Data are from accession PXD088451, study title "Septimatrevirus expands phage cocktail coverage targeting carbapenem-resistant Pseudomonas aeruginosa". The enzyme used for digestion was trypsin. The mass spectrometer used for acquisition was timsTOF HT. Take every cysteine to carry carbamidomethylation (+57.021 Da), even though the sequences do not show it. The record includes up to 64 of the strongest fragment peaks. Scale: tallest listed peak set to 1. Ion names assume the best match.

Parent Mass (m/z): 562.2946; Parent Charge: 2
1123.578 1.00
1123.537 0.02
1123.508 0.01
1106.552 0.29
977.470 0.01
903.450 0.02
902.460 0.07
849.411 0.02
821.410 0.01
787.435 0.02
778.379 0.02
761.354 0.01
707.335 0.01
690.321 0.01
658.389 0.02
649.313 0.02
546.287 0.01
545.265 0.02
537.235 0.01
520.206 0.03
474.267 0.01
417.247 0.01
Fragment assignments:
mz,ion
417.247,y4
474.267,y5 +G
658.389,y7 +AL
787.435,y8 +E
537.235,b5
707.335,b7 +LG
778.379,b8 +A
849.411,b9 +A
977.470,b10 +Q
520.206,b5-NH3
761.354,b8-NH3
821.410,a9
1123.578,prec
Putative peptide: KADEALGAAQK with a sodium ion in place of a proton (+21.982 Da) (unlocalised), toss-up
Neutral mass: 1122.575 Da